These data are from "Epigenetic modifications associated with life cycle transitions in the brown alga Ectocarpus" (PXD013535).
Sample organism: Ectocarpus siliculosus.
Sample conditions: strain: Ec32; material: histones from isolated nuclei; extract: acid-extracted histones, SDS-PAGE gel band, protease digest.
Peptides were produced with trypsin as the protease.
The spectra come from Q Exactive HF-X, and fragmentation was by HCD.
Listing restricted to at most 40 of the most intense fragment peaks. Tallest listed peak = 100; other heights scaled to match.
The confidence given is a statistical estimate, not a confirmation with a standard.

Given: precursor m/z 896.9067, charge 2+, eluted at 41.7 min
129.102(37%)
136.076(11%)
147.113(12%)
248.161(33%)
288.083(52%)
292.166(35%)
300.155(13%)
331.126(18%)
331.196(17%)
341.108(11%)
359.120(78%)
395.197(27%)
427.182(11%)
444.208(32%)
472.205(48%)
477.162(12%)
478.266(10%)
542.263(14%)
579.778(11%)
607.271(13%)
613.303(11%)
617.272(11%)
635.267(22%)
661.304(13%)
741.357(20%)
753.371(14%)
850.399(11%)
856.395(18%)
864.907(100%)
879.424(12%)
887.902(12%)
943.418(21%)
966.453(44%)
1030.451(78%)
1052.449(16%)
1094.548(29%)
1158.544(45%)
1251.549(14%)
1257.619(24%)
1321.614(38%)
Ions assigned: 147.113 -> y1 +K | 248.161 -> y2 +T | 395.197 -> y3 +M(ox) | 542.263 -> y4 +F | 613.303 -> y5 +A | 741.357 -> y6 +Q | 856.395 -> y7 +D | 943.418 -> y8 +S | 1030.451 -> y9 +S | 1158.544 -> y10 +K | 579.778 -> y10²⁺ | 1321.614 -> y11 +Y | 661.304 -> y11²⁺ | 753.371 -> y13²⁺ +AL | 288.083 -> b3 +GDD | 359.120 -> b4 +A | 472.205 -> b5 +L | 635.267 -> b6 +Y | 850.399 -> b8 +KS | 1052.449 -> b10 +SD | 1251.549 -> b12 +QA | 129.102 -> y1-H2O | 331.196 -> y3-CH4SO | 478.266 -> y4-CH4SO | 879.424 -> y8-CH4SO | 966.453 -> y9-CH4SO | 1094.548 -> y10-CH4SO | 1257.619 -> y11-CH4SO | 341.108 -> b4-H2O | 617.272 -> b12-H2O²⁺ | 331.126 -> a4 | 444.208 -> a5 | 607.271 -> a6 | 864.907 -> precursor-CH4SO²⁺ | 887.902 -> precursor-H2O²⁺ | 292.166 -> int. YK | 300.155 -> int. DAL | 136.076 -> Imm-Y
Possible sequences:
* GDDALYKSSDQAFM(ox)TK (confident, 99%)
PTMs: oxidation on M14; Calculated mass: 1791.7985 Da; Intensity explained: 98%; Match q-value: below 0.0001; Observed mass: 1791.799 Da; Order not shown by the fragments: G1-D3